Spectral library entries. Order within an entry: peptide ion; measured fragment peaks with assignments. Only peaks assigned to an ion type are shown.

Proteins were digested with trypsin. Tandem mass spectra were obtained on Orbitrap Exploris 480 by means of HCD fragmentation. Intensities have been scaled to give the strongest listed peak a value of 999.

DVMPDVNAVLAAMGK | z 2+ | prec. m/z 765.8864
[
104.053 / 490 [imm M]
129.102 / 53 [y_1-H2O]
147.113 / 46 [y_1]
185.091 / 56 [int PD-CO]
187.107 / 539 [a_2]
204.134 / 122 [y_2]
213.087 / 215 [int PD]
215.102 / 822 [b_2]
312.154 / 117 [int PDV]
335.174 / 79 [y_3]
346.142 / 81 [b_3]
406.211 / 105 [y_4]
426.195 / 48 [int PDVN]
477.248 / 120 [y_5]
497.236 / 94 [int PDVNA]
590.333 / 167 [y_6]
593.317 / 443 [y_12^2]
596.301 / 59 [int PDVNAV]
658.837 / 149 [y_13^2]
689.400 / 148 [y_7]
874.479 / 289 [y_9]
973.547 / 151 [y_10]
1088.575 / 161 [y_11]
1185.627 / 999 [y_12]
1316.674 / 57 [y_13]
]
Probability: 99%

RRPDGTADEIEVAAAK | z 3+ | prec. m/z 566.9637
[
129.102 / 767 [y_1-H2O]
130.086 / 452 [y_1-NH3]
147.113 / 809 [y_1]
218.150 / 510 [y_2]
263.148 / 663 [b_4^2]
289.187 / 222 [y_3]
435.214 / 456 [b_8^2]
499.733 / 199 [b_9^2]
556.280 / 194 [b_10^2]
620.799 / 999 [b_11^2]
670.334 / 499 [b_12^2]
705.851 / 794 [b_13^2]
741.371 / 746 [b_14^2]
776.889 / 482 [b_15^2]
]
Probability: 99%

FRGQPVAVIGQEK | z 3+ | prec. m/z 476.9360
[
102.055 / 93 [imm E]
120.081 / 104 [imm F]
129.102 / 439 [y_1-H2O]
147.112 / 93 [y_1]
276.156 / 123 [y_2]
293.658 / 107 [b_5^2]
299.171 / 90 [int IGQ]
461.234 / 595 [y_4]
489.255 / 999 [b_4]
574.316 / 593 [y_5]
673.385 / 554 [y_6]
685.381 / 129 [b_6]
744.422 / 841 [y_7]
756.417 / 328 [b_7]
855.483 / 143 [b_8]
]
Probability: 99%

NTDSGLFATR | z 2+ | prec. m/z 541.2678
[
120.081 / 332 [imm F]
175.119 / 607 [y_1]
188.103 / 420 [a_2]
216.098 / 393 [b_2]
347.204 / 171 [y_3]
494.271 / 473 [y_4]
532.258 / 270 [precursor-H2O^2]
607.356 / 200 [y_5]
664.378 / 390 [y_6]
751.410 / 813 [y_7]
866.435 / 999 [y_8]
]
Probability: 99%